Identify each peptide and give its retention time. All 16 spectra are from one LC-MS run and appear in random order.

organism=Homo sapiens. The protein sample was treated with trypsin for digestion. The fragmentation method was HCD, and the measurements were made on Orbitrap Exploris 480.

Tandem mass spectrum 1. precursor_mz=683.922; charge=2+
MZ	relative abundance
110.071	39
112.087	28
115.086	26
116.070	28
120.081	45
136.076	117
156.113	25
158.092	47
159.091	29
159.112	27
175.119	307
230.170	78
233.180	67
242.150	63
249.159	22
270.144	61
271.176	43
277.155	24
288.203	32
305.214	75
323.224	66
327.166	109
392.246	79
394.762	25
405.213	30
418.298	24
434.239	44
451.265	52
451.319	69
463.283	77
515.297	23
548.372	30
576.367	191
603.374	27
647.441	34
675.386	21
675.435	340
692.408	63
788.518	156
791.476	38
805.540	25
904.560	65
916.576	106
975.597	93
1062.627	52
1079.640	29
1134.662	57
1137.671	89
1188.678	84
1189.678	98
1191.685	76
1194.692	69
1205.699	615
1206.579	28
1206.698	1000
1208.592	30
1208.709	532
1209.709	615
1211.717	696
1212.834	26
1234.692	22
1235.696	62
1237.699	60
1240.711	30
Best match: [TMTpro]-SALVLQYLR (confidence 99%)
Fragment ions:
b4 675.44
y1 175.12
b3 576.37
b5 788.52
Y immonium 136.08
b6 916.58
y8 975.60
b1 392.25
b2 463.28
cleaved tag 305.21
y7 904.56
y5 692.41
y3 451.27
y1-NH3 158.09
y3-NH3 434.24
y2-NH3 271.18
y6 791.48
a4 647.44
y2 288.20
a3 548.37
int. LQY 405.21
b7 1079.64
R-NH3 immonium 112.09
y5-NH3 675.39
RT: 89.7 min

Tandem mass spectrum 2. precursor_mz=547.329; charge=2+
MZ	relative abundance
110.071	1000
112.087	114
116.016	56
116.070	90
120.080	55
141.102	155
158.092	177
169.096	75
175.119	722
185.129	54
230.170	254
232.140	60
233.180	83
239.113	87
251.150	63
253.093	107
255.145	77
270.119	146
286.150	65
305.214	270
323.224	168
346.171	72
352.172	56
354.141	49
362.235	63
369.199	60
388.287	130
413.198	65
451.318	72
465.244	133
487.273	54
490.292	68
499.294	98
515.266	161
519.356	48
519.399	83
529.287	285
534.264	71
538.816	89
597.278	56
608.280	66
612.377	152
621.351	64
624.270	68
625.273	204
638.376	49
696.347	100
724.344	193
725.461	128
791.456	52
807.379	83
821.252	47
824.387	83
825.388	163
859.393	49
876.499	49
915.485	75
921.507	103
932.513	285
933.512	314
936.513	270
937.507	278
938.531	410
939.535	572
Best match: [TMTpro]-GHLIHGR (confidence 98%)
Fragment ions:
H immonium 110.07
y1 175.12
cleaved tag 305.21
y1-NH3 158.09
b3 612.38
b4 725.46
R-NH3 immonium 112.09
b2 499.29
precursor-NH3++ 538.82
b1 362.24
y2 232.14
y3 369.20
y3-NH3 352.17
RT: 20.4 min

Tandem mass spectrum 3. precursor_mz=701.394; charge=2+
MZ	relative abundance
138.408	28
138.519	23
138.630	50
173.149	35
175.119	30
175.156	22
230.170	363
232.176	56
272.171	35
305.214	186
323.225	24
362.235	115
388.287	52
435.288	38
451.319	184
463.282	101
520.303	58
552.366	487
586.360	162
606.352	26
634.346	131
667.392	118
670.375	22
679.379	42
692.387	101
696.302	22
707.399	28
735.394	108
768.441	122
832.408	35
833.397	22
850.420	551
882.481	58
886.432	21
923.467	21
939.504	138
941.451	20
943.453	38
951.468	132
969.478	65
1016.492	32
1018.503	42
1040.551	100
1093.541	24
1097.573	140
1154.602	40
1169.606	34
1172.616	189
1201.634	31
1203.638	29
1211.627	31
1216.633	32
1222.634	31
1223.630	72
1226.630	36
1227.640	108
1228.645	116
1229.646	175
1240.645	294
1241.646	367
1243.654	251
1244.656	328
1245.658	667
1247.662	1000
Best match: [TMTpro]-GTGNTDTK[TMTpro] (confidence 99%)
Fragment ions:
b6 850.42
y2 552.37
cleaved tag 305.21
y1 451.32
y6 939.50
b7 951.47
b4 634.35
y4 768.44
y3 667.39
b1 362.24
b5 735.39
b2 463.28
precursor-H2O++ 692.39
y7 1040.55
b3 520.30
y5 882.48
a2 435.29
b6-H2O 832.41
a5 707.40
a4 606.35
b6-NH3 833.40
a7 923.47
RT: 26.5 min

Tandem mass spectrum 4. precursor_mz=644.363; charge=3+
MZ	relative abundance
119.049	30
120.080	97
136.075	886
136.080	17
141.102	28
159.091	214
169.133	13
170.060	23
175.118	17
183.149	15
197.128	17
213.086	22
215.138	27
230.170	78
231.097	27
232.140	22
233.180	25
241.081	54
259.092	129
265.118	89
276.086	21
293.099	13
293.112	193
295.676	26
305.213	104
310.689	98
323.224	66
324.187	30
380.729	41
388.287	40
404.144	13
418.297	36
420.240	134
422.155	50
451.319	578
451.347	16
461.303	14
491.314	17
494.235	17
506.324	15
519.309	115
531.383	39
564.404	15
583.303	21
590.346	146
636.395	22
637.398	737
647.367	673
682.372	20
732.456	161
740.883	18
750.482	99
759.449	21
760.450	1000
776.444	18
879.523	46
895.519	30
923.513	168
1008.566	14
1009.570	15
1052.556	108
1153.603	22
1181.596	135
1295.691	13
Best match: [TMTpro]-DVAGLYEEIWK[TMTpro] (confidence 99%)
Fragment ions:
b5 760.45
Y immonium 136.08
y2 637.40
b4 647.37
y1 451.32
W immonium 159.09
int. YE 293.11
b6 923.51
a5 732.46
b3 590.35
b8 1181.60
b1 420.24
int. EE 259.09
b2 519.31
b7 1052.56
cleaved tag 305.21
y3 750.48
y2-NH3++ 310.69
int. YE-CO 265.12
int. EE-H2O 241.08
int. YEE 422.16
y4 879.52
a6 895.52
int. EE-CO 231.10
a8 1153.60
a2 491.31
y5 isotope 1009.57
y5 1008.57
int. YEE-H2O 404.14
RT: 98.6 min

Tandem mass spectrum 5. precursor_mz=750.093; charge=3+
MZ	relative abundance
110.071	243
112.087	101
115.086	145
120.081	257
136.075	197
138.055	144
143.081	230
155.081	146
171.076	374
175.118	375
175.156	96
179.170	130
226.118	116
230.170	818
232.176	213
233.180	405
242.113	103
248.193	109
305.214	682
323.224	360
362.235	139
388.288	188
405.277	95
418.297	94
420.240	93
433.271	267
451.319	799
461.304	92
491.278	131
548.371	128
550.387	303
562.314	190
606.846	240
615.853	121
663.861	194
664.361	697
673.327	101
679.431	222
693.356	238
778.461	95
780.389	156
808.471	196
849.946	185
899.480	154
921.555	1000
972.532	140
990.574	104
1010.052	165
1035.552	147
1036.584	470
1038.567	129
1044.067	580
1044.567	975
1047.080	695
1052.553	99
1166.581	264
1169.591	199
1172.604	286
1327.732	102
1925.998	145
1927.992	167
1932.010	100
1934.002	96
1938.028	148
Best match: [TMTpro]-QEMSK[TMTpro]DLEEVK[TMTpro] (confidence 99%)
Fragment ions:
y5 921.56
y1 451.32
b6++ 664.36
cleaved tag 305.21
y6 1036.58
y2 550.39
b1 433.27
b5++ 606.85
b3 693.36
y3 679.43
y4 808.47
b2 562.31
b9++ 849.95
b4 780.39
b10++ 899.48
y8++ 778.46
a1 405.28
RT: 61.1 min

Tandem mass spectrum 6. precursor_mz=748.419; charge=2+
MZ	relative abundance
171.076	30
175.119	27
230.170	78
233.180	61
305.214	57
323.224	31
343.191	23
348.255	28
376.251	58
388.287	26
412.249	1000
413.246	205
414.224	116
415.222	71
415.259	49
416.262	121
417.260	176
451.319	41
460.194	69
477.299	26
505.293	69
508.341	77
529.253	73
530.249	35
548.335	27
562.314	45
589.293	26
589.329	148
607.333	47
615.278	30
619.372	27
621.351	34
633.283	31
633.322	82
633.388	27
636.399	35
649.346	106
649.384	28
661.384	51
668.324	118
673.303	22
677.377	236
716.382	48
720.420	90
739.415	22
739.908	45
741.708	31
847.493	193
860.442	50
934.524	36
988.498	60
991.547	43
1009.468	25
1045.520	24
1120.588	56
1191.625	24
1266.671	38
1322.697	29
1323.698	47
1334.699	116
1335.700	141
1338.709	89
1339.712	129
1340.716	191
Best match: [TMTpro]-AEGSPNQGK[TMTpro] (confidence 99%)
Fragment ions:
y5 847.49
b4 649.35
y2 508.34
b2 505.29
b7 988.50
b1 376.25
cleaved tag 305.21
y8 1120.59
b6 860.44
precursor-NH3++ 739.91
b3 562.31
y7 991.55
y1 451.32
y6 934.52
y3 636.40
a4 621.35
a1 348.26
y3-NH3 619.37
a2 477.30
b8 1045.52
precursor-H2O++ 739.42
RT: 27.8 min

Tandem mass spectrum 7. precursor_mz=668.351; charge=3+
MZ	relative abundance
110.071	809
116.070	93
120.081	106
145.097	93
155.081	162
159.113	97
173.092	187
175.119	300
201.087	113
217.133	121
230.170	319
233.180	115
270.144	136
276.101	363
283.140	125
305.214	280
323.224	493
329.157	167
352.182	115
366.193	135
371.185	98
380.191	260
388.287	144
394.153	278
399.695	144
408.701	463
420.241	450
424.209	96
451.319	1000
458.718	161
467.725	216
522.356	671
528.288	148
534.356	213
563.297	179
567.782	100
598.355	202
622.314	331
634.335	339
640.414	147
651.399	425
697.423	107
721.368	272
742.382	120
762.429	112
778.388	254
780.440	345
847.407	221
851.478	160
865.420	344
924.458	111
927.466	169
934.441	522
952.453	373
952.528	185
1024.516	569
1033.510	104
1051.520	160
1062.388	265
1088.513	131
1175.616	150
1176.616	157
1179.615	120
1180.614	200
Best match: [TMTpro]-EEASGSSVTAEEAK[TMTpro] (confidence 99%)
Fragment ions:
y1 451.32
y2 522.36
b7-H2O 934.44
y3 651.40
b7 952.45
y4 780.44
b6 865.42
b3 634.34
cleaved tag 305.21
b4 721.37
b5 778.39
b6-H2O 847.41
y6 952.53
b2 563.30
y5 851.48
b8 1051.52
y4-H2O 762.43
a7 924.46
b8-H2O 1033.51
RT: 42.7 min

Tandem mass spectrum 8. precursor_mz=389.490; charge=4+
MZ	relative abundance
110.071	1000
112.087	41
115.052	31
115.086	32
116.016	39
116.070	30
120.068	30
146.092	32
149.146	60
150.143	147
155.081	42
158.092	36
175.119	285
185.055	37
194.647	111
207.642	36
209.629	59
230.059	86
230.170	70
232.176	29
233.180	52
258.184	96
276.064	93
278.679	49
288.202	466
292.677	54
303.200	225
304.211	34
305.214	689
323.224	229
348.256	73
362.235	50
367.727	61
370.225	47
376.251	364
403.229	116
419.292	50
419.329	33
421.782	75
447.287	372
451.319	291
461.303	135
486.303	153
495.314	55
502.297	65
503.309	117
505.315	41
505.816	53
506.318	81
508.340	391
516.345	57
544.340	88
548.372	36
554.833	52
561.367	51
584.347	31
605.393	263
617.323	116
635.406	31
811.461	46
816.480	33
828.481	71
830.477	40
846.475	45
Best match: [TMTpro]-AAHNIHK[TMTpro]R (confidence 95%)
Fragment ions:
H immonium 110.07
cleaved tag 305.21
b2 447.29
b1 376.25
y1 175.12
y5++ 486.30
a1 348.26
b3++ 292.68
y6++ 554.83
a2 419.29
y6+++ 370.23
b5 811.46
R-NH3 immonium 112.09
y1-NH3 158.09
y2++ 304.21
b3 584.35
RT: 22.9 min

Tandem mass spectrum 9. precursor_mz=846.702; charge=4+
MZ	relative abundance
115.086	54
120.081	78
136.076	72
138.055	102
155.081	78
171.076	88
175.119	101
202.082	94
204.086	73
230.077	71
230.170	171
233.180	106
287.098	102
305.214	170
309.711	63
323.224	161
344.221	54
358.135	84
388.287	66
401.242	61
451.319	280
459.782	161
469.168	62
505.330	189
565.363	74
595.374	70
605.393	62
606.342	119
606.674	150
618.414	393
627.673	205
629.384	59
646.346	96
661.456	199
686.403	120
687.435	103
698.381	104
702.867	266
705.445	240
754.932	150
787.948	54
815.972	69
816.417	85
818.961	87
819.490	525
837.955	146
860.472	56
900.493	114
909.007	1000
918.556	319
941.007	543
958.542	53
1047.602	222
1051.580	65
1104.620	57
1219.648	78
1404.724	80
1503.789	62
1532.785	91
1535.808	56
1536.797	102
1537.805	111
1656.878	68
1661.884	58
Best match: [TMTpro]-SLLSNVEGDNAVPM[Oxidation]QHNNRPTQPLK[TMTpro] (confidence 99%)
Fragment ions:
y13-CH4SO++ 909.01
y13++ 941.01
b5 819.49
b3 618.41
b6 918.56
y1 451.32
b4 705.45
b7 1047.60
y13+++ 627.67
y3 661.46
b2 505.33
cleaved tag 305.21
y10++ 754.93
y9++ 686.40
b4-H2O 687.44
int. GDN 287.10
int. SN 202.08
y11++ 818.96
int. GDNA 358.14
b11 1404.72
b9 1219.65
int. DN 230.08
b12 1503.79
y8++ 629.38
b8 1104.62
RT: 63.1 min

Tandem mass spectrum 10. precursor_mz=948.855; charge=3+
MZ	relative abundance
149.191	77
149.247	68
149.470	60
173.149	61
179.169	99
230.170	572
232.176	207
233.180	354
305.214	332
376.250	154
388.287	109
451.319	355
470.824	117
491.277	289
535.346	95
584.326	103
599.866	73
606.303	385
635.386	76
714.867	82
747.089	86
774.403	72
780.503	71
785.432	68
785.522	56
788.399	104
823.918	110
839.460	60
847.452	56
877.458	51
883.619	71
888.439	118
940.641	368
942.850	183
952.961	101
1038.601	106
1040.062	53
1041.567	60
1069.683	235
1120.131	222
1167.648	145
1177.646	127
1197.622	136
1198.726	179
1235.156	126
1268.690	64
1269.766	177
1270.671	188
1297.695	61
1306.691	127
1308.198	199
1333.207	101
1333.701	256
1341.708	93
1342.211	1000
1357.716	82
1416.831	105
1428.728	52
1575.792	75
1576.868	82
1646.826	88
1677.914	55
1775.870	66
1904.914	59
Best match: [TMTpro]-ADDK[TMTpro]ETC[Carbamidomethyl]FAEEGK[TMTpro]K[TMTpro] (confidence 99%)
Fragment ions:
b3 606.30
y3 940.64
y1 451.32
cleaved tag 305.21
b2 491.28
y4 1069.68
y11++ 1120.13
precursor-H2O+++ 942.85
y5 1198.73
y6 1269.77
b1 376.25
b5 1167.65
b13++ 1197.62
y12++ 1177.65
y13++ 1235.16
b10++ 888.44
y3++ 470.82
b9++ 823.92
b4 1038.60
y7 1416.83
b8++ 788.40
b5++ 584.33
b11++ 952.96
y4++ 535.35
b9 1646.83
y11+++ 747.09
y8 1576.87
b7++ 714.87
y6++ 635.39
b8 1575.79
y5++ 599.87
y2 883.62
y12+++ 785.43
b10 1775.87
b6 1268.69
y9++ 839.46
b11 1904.91
y9 1677.91
b7 1428.73
RT: 51.3 min

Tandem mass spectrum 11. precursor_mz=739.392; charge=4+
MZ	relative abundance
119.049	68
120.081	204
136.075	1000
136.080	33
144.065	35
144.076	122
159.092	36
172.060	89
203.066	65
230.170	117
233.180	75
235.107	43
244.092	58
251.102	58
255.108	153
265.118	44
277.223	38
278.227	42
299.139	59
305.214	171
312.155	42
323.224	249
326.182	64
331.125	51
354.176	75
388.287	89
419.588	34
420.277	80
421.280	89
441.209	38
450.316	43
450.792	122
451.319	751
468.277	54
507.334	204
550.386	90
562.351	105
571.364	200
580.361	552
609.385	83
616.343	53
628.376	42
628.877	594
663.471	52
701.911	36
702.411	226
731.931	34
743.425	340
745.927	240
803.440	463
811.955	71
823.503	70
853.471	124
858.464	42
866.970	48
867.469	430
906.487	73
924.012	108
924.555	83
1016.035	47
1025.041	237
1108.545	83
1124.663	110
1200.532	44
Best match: [TMTpro]-YK[TMTpro]LQDFSDQLSDYYEK[TMTpro] (confidence 99%)
Fragment ions:
Y immonium 136.08
y1 451.32
b5++ 628.88
y2 580.36
b8++ 803.44
b9++ 867.47
y3 743.43
b7++ 745.93
b12++ 1025.04
b6++ 702.41
b3++ 507.33
F immonium 120.08
b4++ 571.36
cleaved tag 305.21
b2++ 450.79
b10++ 924.01
y2-H2O 562.35
y6 1108.55
y4 906.49
int. SD 203.07
int. QD 244.09
b1 468.28
int. SDQ 331.13
b12-H2O++ 1016.04
int. FS 235.11
b9-H2O++ 858.46
RT: 89.3 min

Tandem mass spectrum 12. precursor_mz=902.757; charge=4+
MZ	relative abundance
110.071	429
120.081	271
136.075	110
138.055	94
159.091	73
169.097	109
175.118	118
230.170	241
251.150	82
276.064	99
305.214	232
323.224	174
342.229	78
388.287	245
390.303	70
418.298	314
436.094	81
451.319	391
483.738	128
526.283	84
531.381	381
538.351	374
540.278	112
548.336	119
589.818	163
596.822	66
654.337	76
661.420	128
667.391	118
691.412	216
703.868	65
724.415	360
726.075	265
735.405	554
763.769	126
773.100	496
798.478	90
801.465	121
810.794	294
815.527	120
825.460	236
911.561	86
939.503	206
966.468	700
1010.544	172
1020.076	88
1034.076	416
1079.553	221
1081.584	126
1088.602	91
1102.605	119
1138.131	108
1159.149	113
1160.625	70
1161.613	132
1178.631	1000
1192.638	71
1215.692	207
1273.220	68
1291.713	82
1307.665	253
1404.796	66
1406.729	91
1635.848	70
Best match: [TMTpro]-LIC[Carbamidomethyl]C[Carbamidomethyl]DILDVLDK[TMTpro]HLIPAANTGESK[TMTpro] (confidence 99%)
Fragment ions:
y9 1178.63
b5 966.47
b13+++ 735.41
b14+++ 773.10
H immonium 110.07
b12++ 1034.08
y1 451.32
b2 531.38
y2 538.35
y4 724.42
b1 418.30
b15+++ 810.79
b8 1307.67
y5 825.46
cleaved tag 305.21
b6 1079.55
b3 691.41
b15++ 1215.69
y6 939.50
y7 1010.54
y9++ 589.82
y9-NH3 1161.61
int. LDK[TMTpro] 661.42
y8 1081.58
b13++ 1102.61
int. DK[TMTpro] 548.34
y3 667.39
b14++ 1159.15
int. PA 169.10
int. C[Carbamidomethyl]D 276.06
b9 1406.73
int. LDK[TMTpro]H 798.48
y10 1291.71
int. HL 251.15
int. C[Carbamidomethyl]C[Carbamidomethyl]D 436.09
b7 1192.64
a1 390.30
y9-H2O 1160.63
y11 1404.80
RT: 101.9 min

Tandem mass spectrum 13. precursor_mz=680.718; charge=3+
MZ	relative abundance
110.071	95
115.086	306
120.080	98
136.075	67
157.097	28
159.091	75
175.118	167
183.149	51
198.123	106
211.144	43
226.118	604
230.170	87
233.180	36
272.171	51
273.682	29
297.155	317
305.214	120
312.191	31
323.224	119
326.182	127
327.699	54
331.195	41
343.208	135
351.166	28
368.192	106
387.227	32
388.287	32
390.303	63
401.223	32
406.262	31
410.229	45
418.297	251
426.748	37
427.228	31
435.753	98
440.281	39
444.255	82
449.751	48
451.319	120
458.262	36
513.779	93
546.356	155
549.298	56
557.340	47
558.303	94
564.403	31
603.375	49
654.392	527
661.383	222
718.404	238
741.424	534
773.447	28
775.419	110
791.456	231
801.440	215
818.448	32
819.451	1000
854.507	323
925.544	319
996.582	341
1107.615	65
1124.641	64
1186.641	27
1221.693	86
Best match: [TMTpro]-LQDGTPQAALSPLTPAR (confidence 99%)
Fragment ions:
b5 819.45
int. PQ 226.12
y7 741.42
y6 654.39
y10 996.58
y8 854.51
y9 925.54
int. PQA 297.16
b1 418.30
b4 718.40
a5 791.46
b3 661.38
b5-H2O 801.44
y1 175.12
b2 546.36
y3 343.21
y3-NH3 326.18
cleaved tag 305.21
int. PQAA 368.19
int. PQ-CO 198.12
y12 1221.69
y4 444.26
y11-NH3 1107.62
y11 1124.64
a1 390.30
y6++ 327.70
int. PL-CO 183.15
y5 557.34
int. PL 211.14
y4-NH3 427.23
int. PLT 312.19
b9 1186.64
RT: 79.7 min

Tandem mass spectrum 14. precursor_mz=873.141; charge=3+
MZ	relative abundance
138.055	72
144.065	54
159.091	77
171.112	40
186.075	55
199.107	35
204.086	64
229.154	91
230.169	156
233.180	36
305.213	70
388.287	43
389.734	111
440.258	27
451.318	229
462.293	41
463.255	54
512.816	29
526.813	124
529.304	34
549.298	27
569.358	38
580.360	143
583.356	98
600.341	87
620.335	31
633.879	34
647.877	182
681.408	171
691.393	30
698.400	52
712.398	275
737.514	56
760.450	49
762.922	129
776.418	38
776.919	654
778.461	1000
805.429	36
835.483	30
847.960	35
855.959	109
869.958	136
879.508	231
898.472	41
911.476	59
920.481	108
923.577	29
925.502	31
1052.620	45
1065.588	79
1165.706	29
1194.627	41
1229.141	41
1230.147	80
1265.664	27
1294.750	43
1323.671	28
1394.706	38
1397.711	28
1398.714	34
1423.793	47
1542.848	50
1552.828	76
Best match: [TMTpro]-K[TMTpro]GEELEEEWTPTEK[TMTpro] (confidence 99%)
Fragment ions:
y4 778.46
b8++ 776.92
b7++ 712.40
y5 879.51
y1 451.32
b6++ 647.88
y3 681.41
y2 580.36
b9++ 869.96
b4++ 526.81
y4++ 389.73
b10++ 920.48
b5++ 583.36
y6 1065.59
W immonium 159.09
b8 1552.83
cleaved tag 305.21
b10-H2O++ 911.48
b1 737.51
y4-H2O 760.45
b7 1423.79
b4 1052.62
b6 1294.75
y7 1194.63
b3++ 462.29
int. TP-CO 171.11
int. TP 199.11
b5 1165.71
b3 923.58
y8 1323.67
y5++ 440.26
RT: 70.0 min

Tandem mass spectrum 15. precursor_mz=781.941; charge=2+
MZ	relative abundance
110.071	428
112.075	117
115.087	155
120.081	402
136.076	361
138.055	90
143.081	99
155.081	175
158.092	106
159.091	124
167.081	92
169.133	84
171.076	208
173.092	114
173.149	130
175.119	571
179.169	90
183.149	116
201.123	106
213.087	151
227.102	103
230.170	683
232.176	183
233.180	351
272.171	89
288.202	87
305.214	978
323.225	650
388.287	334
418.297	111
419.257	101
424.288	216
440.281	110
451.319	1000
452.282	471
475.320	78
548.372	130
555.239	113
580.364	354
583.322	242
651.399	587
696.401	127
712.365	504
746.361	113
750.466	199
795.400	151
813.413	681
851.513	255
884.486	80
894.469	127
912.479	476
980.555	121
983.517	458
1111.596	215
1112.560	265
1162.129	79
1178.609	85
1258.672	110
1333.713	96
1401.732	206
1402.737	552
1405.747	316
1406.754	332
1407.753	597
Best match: [TMTpro]-FMETVAEK[TMTpro] (confidence 99%)
Fragment ions:
y1 451.32
cleaved tag 305.21
b4 813.41
y3 651.40
b3 712.37
b5 912.48
b1 452.28
b6 983.52
F immonium 120.08
y2 580.36
b7 1112.56
y5 851.51
b2 583.32
a1 424.29
y7 1111.60
y4 750.47
b4-H2O 795.40
b5-H2O 894.47
y6 980.56
a5 884.49
RT: 74.2 min

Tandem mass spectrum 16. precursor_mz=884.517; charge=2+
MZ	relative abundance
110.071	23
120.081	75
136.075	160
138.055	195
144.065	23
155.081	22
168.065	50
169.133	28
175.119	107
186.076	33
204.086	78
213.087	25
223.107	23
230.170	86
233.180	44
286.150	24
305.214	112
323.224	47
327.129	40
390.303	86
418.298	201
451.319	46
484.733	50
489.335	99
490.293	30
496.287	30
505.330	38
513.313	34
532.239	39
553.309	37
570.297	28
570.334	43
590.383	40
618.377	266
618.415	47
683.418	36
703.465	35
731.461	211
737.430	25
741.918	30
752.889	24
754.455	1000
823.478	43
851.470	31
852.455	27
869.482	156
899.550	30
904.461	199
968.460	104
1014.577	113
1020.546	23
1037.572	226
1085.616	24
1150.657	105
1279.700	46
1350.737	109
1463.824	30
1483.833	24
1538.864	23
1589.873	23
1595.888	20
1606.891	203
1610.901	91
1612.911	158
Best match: [TMTpro]-LAELPADALGPLQR (confidence 99%)
Fragment ions:
y7 754.46
b3 618.38
y10 1037.57
b4 731.46
b1 418.30
y8 869.48
b7 1014.58
cleaved tag 305.21
y13 1350.74
y1 175.12
y11 1150.66
b2 489.34
a1 390.30
y12 1279.70
y5 570.33
a3 590.38
y5-NH3 553.31
y6 683.42
a4 703.47
y4 513.31
y8-H2O 851.47
y4-NH3 496.29
b6 899.55
y8-NH3 852.46
y7-NH3 737.43
y2-NH3 286.15
b8 1085.62
y10-NH3 1020.55
int. GP 155.08
RT: 91.6 min